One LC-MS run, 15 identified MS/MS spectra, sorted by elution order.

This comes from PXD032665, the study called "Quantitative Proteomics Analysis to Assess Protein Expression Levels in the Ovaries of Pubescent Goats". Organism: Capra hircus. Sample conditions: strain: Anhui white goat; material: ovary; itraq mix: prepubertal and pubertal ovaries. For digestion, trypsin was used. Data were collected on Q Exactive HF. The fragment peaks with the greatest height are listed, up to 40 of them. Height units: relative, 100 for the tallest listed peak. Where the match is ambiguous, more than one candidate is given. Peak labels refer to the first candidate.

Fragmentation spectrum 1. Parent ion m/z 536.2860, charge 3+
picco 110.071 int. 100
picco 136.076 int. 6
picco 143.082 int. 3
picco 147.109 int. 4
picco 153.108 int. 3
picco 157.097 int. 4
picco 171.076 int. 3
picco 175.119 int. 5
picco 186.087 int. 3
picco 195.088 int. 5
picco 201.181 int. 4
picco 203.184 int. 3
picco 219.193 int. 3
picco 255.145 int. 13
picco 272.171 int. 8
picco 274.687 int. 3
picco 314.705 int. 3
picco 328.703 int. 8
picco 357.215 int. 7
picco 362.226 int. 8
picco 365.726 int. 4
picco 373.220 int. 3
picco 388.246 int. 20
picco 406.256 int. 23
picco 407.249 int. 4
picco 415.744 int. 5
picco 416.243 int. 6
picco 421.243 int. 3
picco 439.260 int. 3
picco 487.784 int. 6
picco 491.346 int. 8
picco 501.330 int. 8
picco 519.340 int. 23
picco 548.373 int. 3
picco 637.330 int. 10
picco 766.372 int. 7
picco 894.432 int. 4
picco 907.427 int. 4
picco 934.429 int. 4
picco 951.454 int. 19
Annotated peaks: 175.119 (y1 +R), 272.171 (y2 +P), 373.220 (y3 +T), 637.330 (y5 +TY), 766.372 (y6 +E), 894.432 (y7 +Q), 951.454 (y8 +G), 406.256 (b1 +[+304.2054]-T), 519.340 (b2 +L), 328.703 (b3(2+) +H), 357.215 (b4(2+) +G), 421.243 (b5(2+) +Q), 255.145 (y2-NH3), 934.429 (y8-NH3), 501.330 (b2-H2O), 491.346 (a2), 186.087 (internal GQ), 195.088 (internal HG), 110.071 (immonium H), 136.076 (immonium Y)
What it could be: {"[+304.2054]-TLHGQETYTPR": 0.99}
Modified residues: an iTRAQ 8-plex tag on the N-terminus
Theoretical neutral mass: 1605.8418 Da
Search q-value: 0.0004
Protein: Protein misato homolog 1 (MSTO1, A0A452GBJ8)
Position in protein: 56-66
Precursor neutral mass: 1605.836 Da

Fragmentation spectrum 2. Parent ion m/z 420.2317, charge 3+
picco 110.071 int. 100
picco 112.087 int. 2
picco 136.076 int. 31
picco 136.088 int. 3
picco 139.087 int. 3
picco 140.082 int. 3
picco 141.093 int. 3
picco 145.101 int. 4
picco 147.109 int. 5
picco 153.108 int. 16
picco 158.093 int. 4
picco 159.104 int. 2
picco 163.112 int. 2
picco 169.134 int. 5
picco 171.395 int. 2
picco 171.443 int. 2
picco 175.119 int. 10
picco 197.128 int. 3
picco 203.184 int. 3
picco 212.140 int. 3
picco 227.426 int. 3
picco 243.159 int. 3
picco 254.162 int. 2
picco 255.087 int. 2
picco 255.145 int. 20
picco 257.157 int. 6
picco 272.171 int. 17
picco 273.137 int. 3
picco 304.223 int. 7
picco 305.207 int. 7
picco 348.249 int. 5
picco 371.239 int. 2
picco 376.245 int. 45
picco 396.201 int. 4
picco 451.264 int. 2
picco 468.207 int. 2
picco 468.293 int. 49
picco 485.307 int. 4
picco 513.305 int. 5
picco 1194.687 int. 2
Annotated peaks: 175.119 (y1 +R), 272.171 (y2 +P), 371.239 (y3 +V), 468.293 (y4 +P), 376.245 (b1 +[+304.2054]-A), 513.305 (b2 +H), 257.157 (b2(2+)), 396.201 (b4(2+) +YD), 158.093 (y1-NH3), 254.162 (y2-H2O), 255.145 (y2-NH3), 451.264 (y4-NH3), 348.249 (a1), 485.307 (a2), 169.134 (internal PV-CO), 197.128 (internal PV), 110.071 (immonium H), 112.087 (immonium R-NH3), 136.076 (immonium Y)
What it could be: {"[+304.2054]-AHYDPVPR": 0.99}
Modified residues: an iTRAQ 8-plex tag on the N-terminus
Theoretical neutral mass: 1257.6773 Da
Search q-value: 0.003
Precursor neutral mass: 1257.673 Da

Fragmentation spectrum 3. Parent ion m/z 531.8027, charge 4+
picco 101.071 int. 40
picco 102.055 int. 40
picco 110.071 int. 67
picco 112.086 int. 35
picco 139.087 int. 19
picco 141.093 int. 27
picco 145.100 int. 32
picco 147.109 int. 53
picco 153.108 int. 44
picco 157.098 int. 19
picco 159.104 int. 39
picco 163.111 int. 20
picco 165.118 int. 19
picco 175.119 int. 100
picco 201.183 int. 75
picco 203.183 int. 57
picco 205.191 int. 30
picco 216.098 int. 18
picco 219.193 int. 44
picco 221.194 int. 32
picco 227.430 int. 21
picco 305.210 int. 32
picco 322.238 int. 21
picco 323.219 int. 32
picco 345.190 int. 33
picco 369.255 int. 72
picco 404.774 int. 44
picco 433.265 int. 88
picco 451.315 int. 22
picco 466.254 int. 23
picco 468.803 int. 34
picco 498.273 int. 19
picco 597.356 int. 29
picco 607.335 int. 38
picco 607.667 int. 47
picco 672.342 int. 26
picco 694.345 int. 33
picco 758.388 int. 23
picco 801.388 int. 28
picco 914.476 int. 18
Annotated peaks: 175.119 (y1 +R), 345.190 (y5(2+)), 466.254 (y7(2+) +LE), 694.345 (y11(2+)), 369.255 (b1(2+) +[+304.2054]-K[+304.2054]), 404.774 (b2(2+) +A), 468.803 (b3(2+) +Q), 597.356 (b5(2+) +QE), 672.342 (y5-NH3), 801.388 (y6-NH3), 914.476 (y7-NH3), 101.071 (immonium Q), 102.055 (immonium E), 112.086 (immonium R-NH3), 305.210 (cleaved tag)
What it could be: {"[+304.2054]-K[+304.2054]AQQELEEQTRR": 0.99}
Modified residues: an iTRAQ 8-plex tag on the N-terminus and an iTRAQ 8-plex tag on K1
Theoretical neutral mass: 2123.1908 Da
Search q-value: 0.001
Protein: Moesin (MSN, A0A452EEE2)
Position in protein: 449-460
Precursor neutral mass: 2123.182 Da

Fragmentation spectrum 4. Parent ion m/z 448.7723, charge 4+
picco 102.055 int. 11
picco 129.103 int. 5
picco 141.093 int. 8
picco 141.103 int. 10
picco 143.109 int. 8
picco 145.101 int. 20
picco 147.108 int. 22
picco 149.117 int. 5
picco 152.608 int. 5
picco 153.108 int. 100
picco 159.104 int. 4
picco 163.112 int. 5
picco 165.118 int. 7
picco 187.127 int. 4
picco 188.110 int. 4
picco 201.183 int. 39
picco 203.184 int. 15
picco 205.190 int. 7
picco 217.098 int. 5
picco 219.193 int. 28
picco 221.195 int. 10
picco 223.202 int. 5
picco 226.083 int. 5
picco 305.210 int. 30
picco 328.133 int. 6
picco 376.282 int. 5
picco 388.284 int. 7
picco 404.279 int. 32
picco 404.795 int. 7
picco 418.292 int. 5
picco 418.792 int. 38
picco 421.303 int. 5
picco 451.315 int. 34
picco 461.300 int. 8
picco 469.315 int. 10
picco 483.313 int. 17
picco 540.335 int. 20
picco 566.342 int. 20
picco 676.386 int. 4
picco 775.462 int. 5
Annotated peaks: 451.315 (y1 +K[+304.2054]), 566.342 (y2 +D), 404.279 (b1 +[+304.2054]-V), 418.792 (b2(2+) +K[+304.2054]), 483.313 (b3(2+) +E), 540.335 (b4(2+) +N), 376.282 (a1), 676.386 (internal K[+304.2054]EN), 102.055 (immonium E), 305.210 (cleaved tag)
What it could be: {"[+304.2054]-VK[+304.2054]ENFDK[+304.2054]": 0.99}
Modified residues: an iTRAQ 8-plex tag on the N-terminus, an iTRAQ 8-plex tag on K2 and an iTRAQ 8-plex tag on K7
Theoretical neutral mass: 1791.0659 Da
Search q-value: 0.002
Precursor neutral mass: 1791.060 Da

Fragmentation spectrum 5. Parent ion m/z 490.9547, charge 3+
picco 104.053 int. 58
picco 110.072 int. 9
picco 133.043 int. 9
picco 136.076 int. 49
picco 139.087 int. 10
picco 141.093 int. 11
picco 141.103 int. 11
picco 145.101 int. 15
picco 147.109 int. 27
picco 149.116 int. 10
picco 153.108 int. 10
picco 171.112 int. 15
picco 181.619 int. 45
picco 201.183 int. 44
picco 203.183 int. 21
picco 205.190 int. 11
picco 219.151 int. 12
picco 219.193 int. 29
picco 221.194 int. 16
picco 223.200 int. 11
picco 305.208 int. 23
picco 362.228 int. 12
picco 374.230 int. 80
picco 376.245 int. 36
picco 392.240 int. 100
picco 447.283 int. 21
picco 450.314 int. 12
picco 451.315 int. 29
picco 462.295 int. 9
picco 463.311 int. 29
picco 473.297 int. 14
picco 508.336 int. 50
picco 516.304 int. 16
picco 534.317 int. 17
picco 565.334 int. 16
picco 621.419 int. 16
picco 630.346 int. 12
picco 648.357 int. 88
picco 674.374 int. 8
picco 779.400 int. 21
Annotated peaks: 451.315 (y1 +K[+304.2054]), 508.336 (y2 +G), 621.419 (y3 +L), 376.245 (b1 +[+304.2054]-A), 447.283 (b2 +A), 534.317 (b3 +S), 648.357 (b4 +N), 779.400 (b5 +M), 516.304 (b3-H2O), 630.346 (b4-H2O), 104.053 (immonium M), 305.208 (cleaved tag)
What it could be: {"[+304.2054]-AASNMALGK[+304.2054]": 0.99}
Modified residues: an iTRAQ 8-plex tag on the N-terminus and an iTRAQ 8-plex tag on K9
Theoretical neutral mass: 1469.8486 Da
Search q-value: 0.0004
Precursor neutral mass: 1469.842 Da

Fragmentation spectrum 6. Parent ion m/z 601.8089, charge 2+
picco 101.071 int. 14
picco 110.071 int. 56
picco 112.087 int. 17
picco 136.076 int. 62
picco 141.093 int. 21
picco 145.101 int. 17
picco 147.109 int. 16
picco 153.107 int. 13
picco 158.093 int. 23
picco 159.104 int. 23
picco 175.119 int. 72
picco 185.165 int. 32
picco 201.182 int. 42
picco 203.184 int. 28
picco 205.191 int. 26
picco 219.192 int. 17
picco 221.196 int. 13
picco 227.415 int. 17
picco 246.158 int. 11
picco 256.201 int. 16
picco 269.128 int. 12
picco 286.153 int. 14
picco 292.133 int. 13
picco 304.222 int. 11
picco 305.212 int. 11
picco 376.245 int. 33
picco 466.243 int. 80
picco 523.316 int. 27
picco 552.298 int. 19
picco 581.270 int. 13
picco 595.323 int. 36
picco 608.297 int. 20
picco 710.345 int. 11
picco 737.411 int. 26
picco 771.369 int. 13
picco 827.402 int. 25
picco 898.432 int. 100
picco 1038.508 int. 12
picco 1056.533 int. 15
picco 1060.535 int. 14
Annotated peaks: 175.119 (y1 +R), 595.323 (y5), 710.345 (y6 +D), 608.297 (b3 +[+304.2054]-GMD), 771.369 (b4 +Y), 158.093 (y1-NH3), 112.087 (immonium R-NH3), 136.076 (immonium Y), 305.212 (cleaved tag)
What it could be: {"[+304.2054]-GMDYLGSR": 0.95}
Modified residues: an iTRAQ 8-plex tag on the N-terminus
Theoretical neutral mass: 1201.6068 Da
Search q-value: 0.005
Protein: Tyrosine-protein kinase (JAK1, A0A8C2QT82)
Position in protein: 990-997
Precursor neutral mass: 1201.603 Da
Another precursor seems to contribute: [+304.2054]-AFVDYQR (2+), giving 466.243 (y3), 523.316 (b2), 581.270 (y4), 737.411 (b4), 827.402 (y6)

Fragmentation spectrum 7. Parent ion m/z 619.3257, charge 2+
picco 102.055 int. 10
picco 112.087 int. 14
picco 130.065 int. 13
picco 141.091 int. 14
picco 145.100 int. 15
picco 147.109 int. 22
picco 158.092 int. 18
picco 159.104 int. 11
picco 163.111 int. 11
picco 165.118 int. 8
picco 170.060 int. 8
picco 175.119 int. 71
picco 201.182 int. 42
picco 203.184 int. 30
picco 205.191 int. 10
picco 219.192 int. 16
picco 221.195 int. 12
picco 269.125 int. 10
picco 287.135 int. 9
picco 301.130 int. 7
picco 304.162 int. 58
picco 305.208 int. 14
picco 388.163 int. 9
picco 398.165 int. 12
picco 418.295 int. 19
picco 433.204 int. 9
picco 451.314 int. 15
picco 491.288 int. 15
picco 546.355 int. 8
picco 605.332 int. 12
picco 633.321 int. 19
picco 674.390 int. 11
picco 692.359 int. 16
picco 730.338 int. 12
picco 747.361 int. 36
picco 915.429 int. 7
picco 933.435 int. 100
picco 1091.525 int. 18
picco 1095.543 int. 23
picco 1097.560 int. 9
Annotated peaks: 175.119 (y1 +R), 304.162 (y2 +E), 433.204 (y3 +E), 633.321 (y5 +SI), 747.361 (y6 +N), 491.288 (b1 +[+304.2054]-W), 605.332 (b2 +N), 692.359 (b3 +S), 158.092 (y1-NH3), 287.135 (y2-NH3), 730.338 (y6-NH3), 102.055 (immonium E), 112.087 (immonium R-NH3)
What it could be: {"[+304.2054]-WNSIEER": 0.99}
Modified residues: an iTRAQ 8-plex tag on the N-terminus
Theoretical neutral mass: 1236.6406 Da
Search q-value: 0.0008
Protein: E3 ubiquitin-protein ligase CHIP (STUB1, A0A452E6Z8)
Position in protein: 147-153
Precursor neutral mass: 1236.637 Da

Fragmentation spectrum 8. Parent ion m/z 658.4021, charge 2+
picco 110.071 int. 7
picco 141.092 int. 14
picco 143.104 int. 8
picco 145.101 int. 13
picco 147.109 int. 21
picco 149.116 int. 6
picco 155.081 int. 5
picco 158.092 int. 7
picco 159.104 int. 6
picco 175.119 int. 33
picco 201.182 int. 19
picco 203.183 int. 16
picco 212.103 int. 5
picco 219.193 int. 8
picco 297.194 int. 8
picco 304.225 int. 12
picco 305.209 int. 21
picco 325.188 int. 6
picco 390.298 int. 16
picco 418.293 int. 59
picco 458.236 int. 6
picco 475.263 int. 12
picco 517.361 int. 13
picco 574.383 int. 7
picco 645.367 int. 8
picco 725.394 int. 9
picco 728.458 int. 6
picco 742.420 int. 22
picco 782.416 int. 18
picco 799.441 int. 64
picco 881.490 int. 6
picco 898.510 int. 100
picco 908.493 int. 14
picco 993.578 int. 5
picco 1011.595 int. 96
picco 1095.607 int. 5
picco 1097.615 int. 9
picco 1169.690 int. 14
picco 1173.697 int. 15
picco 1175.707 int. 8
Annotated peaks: 175.119 (y1 +R), 475.263 (y5), 645.367 (y7 +GL), 742.420 (y8 +P), 799.441 (y9 +G), 898.510 (y10 +V), 418.293 (b1 +[+304.2054]-I), 517.361 (b2 +V), 574.383 (b3 +G), 728.458 (b5 +PG), 158.092 (y1-NH3), 458.236 (y5-NH3), 725.394 (y8-NH3), 782.416 (y9-NH3), 881.490 (y10-NH3), 390.298 (a1), 155.081 (internal GP), 212.103 (internal GPG), 325.188 (internal GPGL)
What it could be: {"[+304.2054]-IVGPGLGSGVR": 0.99}
Modified residues: an iTRAQ 8-plex tag on the N-terminus
Theoretical neutral mass: 1314.7926 Da
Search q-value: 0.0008
Precursor neutral mass: 1314.790 Da

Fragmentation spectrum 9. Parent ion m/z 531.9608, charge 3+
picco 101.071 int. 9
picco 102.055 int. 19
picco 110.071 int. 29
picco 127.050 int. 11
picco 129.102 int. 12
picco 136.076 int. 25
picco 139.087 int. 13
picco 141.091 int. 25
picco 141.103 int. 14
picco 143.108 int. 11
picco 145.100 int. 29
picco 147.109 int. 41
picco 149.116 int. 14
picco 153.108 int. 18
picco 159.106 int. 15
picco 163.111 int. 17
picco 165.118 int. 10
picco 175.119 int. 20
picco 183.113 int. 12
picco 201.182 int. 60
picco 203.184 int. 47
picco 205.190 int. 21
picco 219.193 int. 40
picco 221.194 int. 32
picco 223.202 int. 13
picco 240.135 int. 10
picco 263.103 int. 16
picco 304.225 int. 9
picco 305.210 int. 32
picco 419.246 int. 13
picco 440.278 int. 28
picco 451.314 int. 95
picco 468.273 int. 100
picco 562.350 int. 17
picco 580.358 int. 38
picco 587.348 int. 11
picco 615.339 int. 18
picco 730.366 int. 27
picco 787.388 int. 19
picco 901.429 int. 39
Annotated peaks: 451.314 (y1 +K[+304.2054]), 580.358 (y2 +E), 468.273 (b1 +[+304.2054]-Y), 615.339 (b2 +F), 730.366 (b3 +D), 787.388 (b4 +G), 901.429 (b5 +N), 562.350 (y2-H2O), 440.278 (a1), 587.348 (a2), 263.103 (internal FD), 102.055 (immonium E), 136.076 (immonium Y), 305.210 (cleaved tag)
What it could be: {"[+304.2054]-YFDGNLEK[+304.2054]": 0.99}
Modified residues: an iTRAQ 8-plex tag on the N-terminus and an iTRAQ 8-plex tag on K8
Theoretical neutral mass: 1592.8660 Da
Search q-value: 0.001
Precursor neutral mass: 1592.861 Da

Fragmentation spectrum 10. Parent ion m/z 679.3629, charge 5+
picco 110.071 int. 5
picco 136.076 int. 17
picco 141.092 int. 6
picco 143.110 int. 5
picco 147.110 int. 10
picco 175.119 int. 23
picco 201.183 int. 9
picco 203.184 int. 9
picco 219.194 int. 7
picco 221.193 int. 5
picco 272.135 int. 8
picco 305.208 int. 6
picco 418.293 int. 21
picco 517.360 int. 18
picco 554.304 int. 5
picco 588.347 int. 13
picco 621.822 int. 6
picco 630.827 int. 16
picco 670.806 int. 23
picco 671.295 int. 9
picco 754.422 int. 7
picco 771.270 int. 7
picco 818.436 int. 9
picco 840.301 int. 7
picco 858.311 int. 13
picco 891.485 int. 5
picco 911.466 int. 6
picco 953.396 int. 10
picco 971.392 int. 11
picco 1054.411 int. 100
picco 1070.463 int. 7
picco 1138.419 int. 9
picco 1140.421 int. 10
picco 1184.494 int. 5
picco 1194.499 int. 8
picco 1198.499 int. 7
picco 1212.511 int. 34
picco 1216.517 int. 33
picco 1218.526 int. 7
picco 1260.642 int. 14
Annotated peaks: 175.119 (y1 +R), 554.304 (y4 +HLE), 754.422 (y6 +TV), 891.485 (y7 +H), 1260.642 (y11), 630.827 (y11(2+)), 418.293 (b1 +[+304.2054]-I), 517.360 (b2 +V), 911.466 (b14(2+)), 621.822 (y11-H2O(2+)), 110.071 (immonium H), 136.076 (immonium Y)
What it could be: {"[+304.2054]-IVYSPQDGTRPSESIVVPGNTHTVHLER": 0.90}
Modified residues: an iTRAQ 8-plex tag on the N-terminus
Theoretical neutral mass: 3391.7791 Da
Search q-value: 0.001
Precursor neutral mass: 3391.778 Da

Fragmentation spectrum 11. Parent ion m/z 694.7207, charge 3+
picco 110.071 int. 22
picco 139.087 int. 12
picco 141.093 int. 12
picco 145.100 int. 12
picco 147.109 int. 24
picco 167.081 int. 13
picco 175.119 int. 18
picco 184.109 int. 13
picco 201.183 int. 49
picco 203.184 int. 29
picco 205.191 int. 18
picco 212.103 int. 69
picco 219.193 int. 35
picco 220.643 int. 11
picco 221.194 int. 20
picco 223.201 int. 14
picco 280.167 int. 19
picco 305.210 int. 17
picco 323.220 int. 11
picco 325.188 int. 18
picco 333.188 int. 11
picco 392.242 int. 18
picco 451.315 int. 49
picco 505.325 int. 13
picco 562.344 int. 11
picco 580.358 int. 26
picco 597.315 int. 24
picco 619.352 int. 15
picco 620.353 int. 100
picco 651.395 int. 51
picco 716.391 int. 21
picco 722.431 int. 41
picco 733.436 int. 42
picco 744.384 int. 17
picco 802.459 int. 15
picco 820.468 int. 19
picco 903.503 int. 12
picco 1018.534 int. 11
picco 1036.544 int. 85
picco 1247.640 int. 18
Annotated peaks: 451.315 (y1 +K[+304.2054]), 580.358 (y2 +E), 651.395 (y3 +A), 722.431 (y4 +A), 392.242 (b1 +[+304.2054]-S), 505.325 (b2 +L), 620.353 (b3 +D), 733.436 (b4 +L), 820.468 (b5 +S), 1036.544 (b7 +TD), 1247.640 (b9 +PN), 562.344 (y2-H2O), 802.459 (b5-H2O), 903.503 (b6-H2O), 1018.534 (b7-H2O), 184.109 (internal PN-CO), 212.103 (internal PN), 325.188 (internal PNL), 305.210 (cleaved tag)
What it could be: {"[+304.2054]-SLDLSTDPNLAAEK[+304.2054]": 0.99}
Modified residues: an iTRAQ 8-plex tag on the N-terminus and an iTRAQ 8-plex tag on K14
Theoretical neutral mass: 2081.1466 Da
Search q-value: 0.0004
Precursor neutral mass: 2081.140 Da

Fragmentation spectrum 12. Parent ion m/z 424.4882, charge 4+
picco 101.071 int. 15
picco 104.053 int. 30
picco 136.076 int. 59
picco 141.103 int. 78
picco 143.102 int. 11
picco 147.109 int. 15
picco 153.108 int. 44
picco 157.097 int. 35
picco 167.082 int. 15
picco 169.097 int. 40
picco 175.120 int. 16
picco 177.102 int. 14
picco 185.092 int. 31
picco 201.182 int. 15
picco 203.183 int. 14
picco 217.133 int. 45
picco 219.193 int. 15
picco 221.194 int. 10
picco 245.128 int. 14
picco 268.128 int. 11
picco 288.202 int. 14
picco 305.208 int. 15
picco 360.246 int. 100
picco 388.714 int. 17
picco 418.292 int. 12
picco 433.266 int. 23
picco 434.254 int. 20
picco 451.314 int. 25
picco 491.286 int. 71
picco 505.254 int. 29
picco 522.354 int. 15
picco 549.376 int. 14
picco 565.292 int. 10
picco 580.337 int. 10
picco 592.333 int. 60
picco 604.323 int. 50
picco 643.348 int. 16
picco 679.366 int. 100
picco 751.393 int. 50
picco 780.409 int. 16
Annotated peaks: 451.314 (y1 +K[+304.2054]), 522.354 (y2 +A), 433.266 (b1 +[+304.2054]-Q), 580.337 (b2 +F), 780.409 (b4 +AE), 101.071 (immonium Q), 104.053 (immonium M), 136.076 (immonium Y), 305.208 (cleaved tag)
What it could be: {"[+304.2054]-QFAEMYVAK[+304.2054]": 0.90}
Modified residues: an iTRAQ 8-plex tag on the N-terminus and an iTRAQ 8-plex tag on K9
Theoretical neutral mass: 1693.9323 Da
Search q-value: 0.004
Precursor neutral mass: 1693.924 Da

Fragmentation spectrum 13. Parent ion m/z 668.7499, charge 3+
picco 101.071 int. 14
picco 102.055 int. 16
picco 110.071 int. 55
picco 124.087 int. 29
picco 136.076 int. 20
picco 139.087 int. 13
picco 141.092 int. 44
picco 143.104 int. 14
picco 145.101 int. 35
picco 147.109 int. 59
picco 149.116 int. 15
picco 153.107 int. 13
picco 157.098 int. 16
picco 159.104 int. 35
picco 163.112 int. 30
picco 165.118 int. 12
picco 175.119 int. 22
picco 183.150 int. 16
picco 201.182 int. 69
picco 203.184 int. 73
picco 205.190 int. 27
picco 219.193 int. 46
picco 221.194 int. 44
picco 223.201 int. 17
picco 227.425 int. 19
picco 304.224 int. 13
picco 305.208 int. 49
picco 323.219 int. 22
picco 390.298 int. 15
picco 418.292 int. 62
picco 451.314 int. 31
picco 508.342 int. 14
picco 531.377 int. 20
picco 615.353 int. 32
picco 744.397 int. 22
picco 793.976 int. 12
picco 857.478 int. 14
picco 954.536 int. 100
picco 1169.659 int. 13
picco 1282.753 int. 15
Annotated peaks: 175.119 (y1 +R), 615.353 (y6), 744.397 (y7 +E), 857.478 (y8 +I), 954.536 (y9 +P), 793.976 (y12(2+) +LSK[+304.2054]), 418.292 (b1 +[+304.2054]-I), 531.377 (b2 +L), 390.298 (a1), 101.071 (immonium Q), 102.055 (immonium E), 305.208 (cleaved tag)
What it could be: {"[+304.2054]-ILSK[+304.2054]PIEVQVGGR": 0.99}
Modified residues: an iTRAQ 8-plex tag on the N-terminus and an iTRAQ 8-plex tag on K4
Theoretical neutral mass: 2003.2353 Da
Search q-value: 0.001
Protein: Probable ATP-dependent RNA helicase DDX46 (DDX46, A0A452G5M9)
Position in protein: 574-586
Precursor neutral mass: 2003.228 Da

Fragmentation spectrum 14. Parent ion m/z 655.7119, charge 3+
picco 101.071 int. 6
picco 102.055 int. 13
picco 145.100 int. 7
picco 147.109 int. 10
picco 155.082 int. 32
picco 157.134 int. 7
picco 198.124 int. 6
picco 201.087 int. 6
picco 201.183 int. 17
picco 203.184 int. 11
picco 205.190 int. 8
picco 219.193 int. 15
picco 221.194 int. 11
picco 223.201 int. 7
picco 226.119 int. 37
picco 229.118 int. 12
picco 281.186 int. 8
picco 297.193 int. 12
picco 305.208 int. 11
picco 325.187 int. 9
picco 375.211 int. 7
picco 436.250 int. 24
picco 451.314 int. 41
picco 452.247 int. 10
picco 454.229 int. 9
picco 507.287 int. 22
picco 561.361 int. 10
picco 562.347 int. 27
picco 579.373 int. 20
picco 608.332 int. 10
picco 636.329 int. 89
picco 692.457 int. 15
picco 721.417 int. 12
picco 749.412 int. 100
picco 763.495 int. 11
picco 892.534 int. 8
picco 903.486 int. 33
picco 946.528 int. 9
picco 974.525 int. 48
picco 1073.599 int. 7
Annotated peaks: 451.314 (y1 +K[+304.2054]), 579.373 (y2 +Q), 692.457 (y3 +L), 763.495 (y4 +A), 892.534 (y5 +E), 436.250 (b1 +[+304.2054]-M), 507.287 (b2 +A), 636.329 (b3 +E), 749.412 (b4 +L), 903.486 (b6 +PG), 974.525 (b7 +A), 1073.599 (b8 +V), 561.361 (y2-H2O), 562.347 (y2-NH3), 608.332 (a3), 721.417 (a4), 946.528 (a7), 155.082 (internal PG), 201.087 (internal AE), 226.119 (internal PGA), 229.118 (internal VE), 325.187 (internal PGAV), 454.229 (internal PGAVE), 101.071 (immonium Q), 102.055 (immonium E), 305.208 (cleaved tag)
What it could be: {"[+304.2054]-MAELPGAVEALQK[+304.2054]": 0.99}
Modified residues: an iTRAQ 8-plex tag on the N-terminus and an iTRAQ 8-plex tag on K13
Theoretical neutral mass: 1964.1226 Da
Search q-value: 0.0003
Precursor neutral mass: 1964.114 Da

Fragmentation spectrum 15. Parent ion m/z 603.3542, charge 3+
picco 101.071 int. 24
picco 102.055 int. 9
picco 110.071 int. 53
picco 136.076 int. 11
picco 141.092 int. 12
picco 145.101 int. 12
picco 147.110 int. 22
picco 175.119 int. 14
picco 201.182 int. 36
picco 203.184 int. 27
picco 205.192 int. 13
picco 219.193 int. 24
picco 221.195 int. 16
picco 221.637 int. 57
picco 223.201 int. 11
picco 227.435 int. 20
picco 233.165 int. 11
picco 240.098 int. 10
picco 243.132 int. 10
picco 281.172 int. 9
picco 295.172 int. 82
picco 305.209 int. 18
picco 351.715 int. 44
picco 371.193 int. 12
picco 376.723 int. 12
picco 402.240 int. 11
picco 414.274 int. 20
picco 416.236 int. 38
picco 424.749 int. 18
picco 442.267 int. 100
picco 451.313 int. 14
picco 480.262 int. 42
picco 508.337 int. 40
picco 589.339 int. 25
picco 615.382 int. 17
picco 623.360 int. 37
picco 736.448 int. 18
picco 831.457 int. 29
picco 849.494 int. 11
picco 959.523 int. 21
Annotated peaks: 451.313 (y1 +K[+304.2054]), 508.337 (y2 +G), 623.360 (y3 +D), 736.448 (y4 +L), 442.267 (b1 +[+304.2054]-H), 221.637 (b1(2+)), 589.339 (b2 +F), 295.172 (b2(2+)), 351.715 (b3(2+) +L), 831.457 (b4 +E), 416.236 (b4(2+)), 959.523 (b5 +Q), 480.262 (b5(2+)), 414.274 (a1), 243.132 (internal LE), 371.193 (internal LEQ), 101.071 (immonium Q), 102.055 (immonium E), 110.071 (immonium H), 305.209 (cleaved tag)
What it could be: {"[+304.2054]-HFLEQLLDGK[+304.2054]": 0.99}
Modified residues: an iTRAQ 8-plex tag on the N-terminus and an iTRAQ 8-plex tag on K10
Theoretical neutral mass: 1807.0453 Da
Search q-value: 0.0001
Protein: B-TFIID TATA-box binding protein associated factor 1 (BTAF1, A0A452DUV7)
Position in protein: 1241-1250
Precursor neutral mass: 1807.041 Da